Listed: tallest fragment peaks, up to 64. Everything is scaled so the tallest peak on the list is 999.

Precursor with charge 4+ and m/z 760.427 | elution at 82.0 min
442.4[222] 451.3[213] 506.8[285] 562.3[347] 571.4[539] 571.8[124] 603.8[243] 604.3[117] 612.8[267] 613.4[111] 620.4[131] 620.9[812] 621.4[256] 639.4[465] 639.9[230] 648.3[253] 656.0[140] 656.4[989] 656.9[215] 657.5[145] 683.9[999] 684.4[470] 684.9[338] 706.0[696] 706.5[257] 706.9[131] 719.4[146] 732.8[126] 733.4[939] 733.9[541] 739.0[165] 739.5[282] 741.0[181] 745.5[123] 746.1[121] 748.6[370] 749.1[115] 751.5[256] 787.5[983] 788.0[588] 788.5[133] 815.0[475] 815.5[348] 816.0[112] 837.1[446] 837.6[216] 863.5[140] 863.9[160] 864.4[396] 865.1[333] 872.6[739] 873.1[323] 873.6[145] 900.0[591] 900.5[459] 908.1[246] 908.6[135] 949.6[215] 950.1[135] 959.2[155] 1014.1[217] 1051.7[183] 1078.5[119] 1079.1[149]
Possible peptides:
  [+304.2071]-QGHFYGETAAVYVAVEEK[+304.2071]K[+304.2071] (99%)
Chemical formula: C121[13C]21H219N27[15N]6O39; Calculated monoisotopic mass: 3037.6695 Da; Organism: Macaca mulatta; Neutral mass: 3037.679 Da; Order taken from the database: Q1-Y5, G6-E7, V15-E17
Annotation:
442.4[222] [n/a] 451.3[213] [y(1)] 506.8[285] [n/a] 562.3[347] [b(7)²⁺] 571.4[539] [n/a] 571.8[124] [n/a] 603.8[243] [n/a] 604.3[117] [n/a] 612.8[267] [b(8)²⁺] 613.4[111] [n/a] 620.4[131] [n/a] 620.9[812] [n/a] 621.4[256] [n/a] 639.4[465] [y(12)³⁺ or b(9)-H2O²⁺] 639.9[230] [n/a] 648.3[253] [b(9)²⁺] 656.0[140] [n/a] 656.4[989] [n/a] 656.9[215] [n/a] 657.5[145] [n/a] 683.9[999] [b(10)²⁺] 684.4[470] [n/a] 684.9[338] [n/a] 706.0[696] [n/a] 706.5[257] [n/a] 706.9[131] [n/a] 719.4[146] [n/a] 732.8[126] [n/a] 733.4[939] [b(11)²⁺] 733.9[541] [n/a] 739.0[165] [n/a] 739.5[282] [n/a] 741.0[181] [n/a] 745.5[123] [n/a] 746.1[121] [n/a] 748.6[370] [n/a] 749.1[115] [n/a] 751.5[256] [n/a] 787.5[983] [n/a] 788.0[588] [n/a] 788.5[133] [n/a] 815.0[475] [b(12)²⁺] 815.5[348] [n/a] 816.0[112] [n/a] 837.1[446] [y(9)²⁺] 837.6[216] [n/a] 863.5[140] [n/a] 863.9[160] [n/a] 864.4[396] [b(13)²⁺] 865.1[333] [n/a] 872.6[739] [y(10)²⁺] 873.1[323] [n/a] 873.6[145] [n/a] 900.0[591] [b(14)²⁺] 900.5[459] [n/a] 908.1[246] [y(11)²⁺] 908.6[135] [n/a] 949.6[215] [b(15)²⁺ or y(12)-H2O²⁺] 950.1[135] [n/a] 959.2[155] [n/a] 1014.1[217] [b(16)²⁺ or y(13)-H2O²⁺] 1051.7[183] [y(14)²⁺] 1078.5[119] [b(17)²⁺] 1079.1[149] [n/a]

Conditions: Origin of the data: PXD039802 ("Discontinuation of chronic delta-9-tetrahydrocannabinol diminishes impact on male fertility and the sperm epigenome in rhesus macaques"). The origin of the sample is Macaca mulatta. Protein digestion was performed with trypsin. The mass spectrometer was Orbitrap Fusion. Fragment masses are of low resolution, good to about 0.5 m/z.